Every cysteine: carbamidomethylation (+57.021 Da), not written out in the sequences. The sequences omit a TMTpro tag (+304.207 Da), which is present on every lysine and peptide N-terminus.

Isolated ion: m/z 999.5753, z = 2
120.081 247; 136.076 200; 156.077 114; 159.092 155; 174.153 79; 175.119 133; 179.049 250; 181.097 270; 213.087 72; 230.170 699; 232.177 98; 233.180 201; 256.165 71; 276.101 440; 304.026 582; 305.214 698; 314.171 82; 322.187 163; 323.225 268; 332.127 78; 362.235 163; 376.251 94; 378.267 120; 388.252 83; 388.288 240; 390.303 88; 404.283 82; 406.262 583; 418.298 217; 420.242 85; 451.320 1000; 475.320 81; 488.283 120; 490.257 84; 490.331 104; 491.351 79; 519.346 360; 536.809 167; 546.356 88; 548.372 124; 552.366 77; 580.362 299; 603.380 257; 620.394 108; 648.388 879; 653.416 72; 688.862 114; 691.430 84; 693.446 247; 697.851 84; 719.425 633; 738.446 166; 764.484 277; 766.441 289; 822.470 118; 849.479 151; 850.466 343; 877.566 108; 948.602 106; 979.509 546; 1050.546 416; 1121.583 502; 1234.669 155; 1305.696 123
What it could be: {"TLEAMEAALALEK": "99%"}
Formula: C76[13C]14H154N16[15N]4O27S
Precursor error: -0.2 ppm
Intensity explained: 53%
Backbone bonds with an ion: 12 of 12
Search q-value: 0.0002
Measured neutral mass: 1997.136 Da
Order not shown by the fragments: none
Explained peaks:
  451.320 y_1
  580.362 y_2
  693.446 y_3
  764.484 y_4
  877.566 y_5
  948.602 y_6
  406.262 b_1
  519.346 b_2
  648.388 b_3
  719.425 b_4
  850.466 b_5
  979.509 b_6
  1050.546 b_7
  1121.583 b_8
  1234.669 b_9
  1305.696 b_10
  378.267 a_1
  491.351 a_2
  620.394 a_3
  691.430 a_4
  822.470 a_5
  256.165 internal AAL
  314.171 internal LEA
  332.127 internal EAM
  305.214 tag ion

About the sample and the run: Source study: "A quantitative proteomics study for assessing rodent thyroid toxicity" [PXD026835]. Sampled organism(s): Rattus norvegicus. The digestion used trypsin. The fragmentation method was HCD, and the measurements were made on Q Exactive HF.